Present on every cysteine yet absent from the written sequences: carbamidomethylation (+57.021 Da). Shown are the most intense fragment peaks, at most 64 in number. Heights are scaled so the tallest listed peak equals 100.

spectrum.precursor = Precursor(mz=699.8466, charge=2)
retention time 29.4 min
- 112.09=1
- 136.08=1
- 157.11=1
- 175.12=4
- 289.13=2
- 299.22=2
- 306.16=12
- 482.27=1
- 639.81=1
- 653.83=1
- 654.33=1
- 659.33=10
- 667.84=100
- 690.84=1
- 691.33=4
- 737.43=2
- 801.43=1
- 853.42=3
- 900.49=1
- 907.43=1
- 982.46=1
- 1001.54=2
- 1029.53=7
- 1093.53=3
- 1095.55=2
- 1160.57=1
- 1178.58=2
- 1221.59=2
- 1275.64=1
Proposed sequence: RM[+15.9949]IEGVVYEMR [very strong]
Modifications: oxidation on M2 | Molecular formula: C59H99N17O18S2 | Theoretical neutral mass: 1397.6795 Da | Intensity explained: 88% | Protein: Myosin-binding protein C, cardiac-type (MYBPC3, Q14896) | Residues: 835-845 | Protein's organism: Homo sapiens | Stretches of unproven order: R1-M2, G5-V7, Y8-E9
Peak labels: 667.84 is prec-CH4SO++, 306.16 is y2, 1029.53 is b9-CH4SO, 175.12 is y1, 691.33 is prec-NH3++, 1093.53 is b9, 853.42 is y7, 1178.58 is y10-CH4SO, 289.13 is y2-NH3, 1095.55 is y9, 737.43 is b7-CH4SO, 801.43 is b7, 157.11 is y1-H2O, 136.08 is immonium Y, 482.27 is b4-CH4SO, 1160.57 is b10-CH4SO, 900.49 is b8-CH4SO, 690.84 is prec-H2O++, 982.46 is y8, 112.09 is immonium R-NH3

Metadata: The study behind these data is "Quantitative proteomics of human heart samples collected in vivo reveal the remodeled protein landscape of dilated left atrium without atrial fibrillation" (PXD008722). Sample organism: Homo sapiens. The digestion used trypsin. Fragmentation: HCD; instrument: Q Exactive.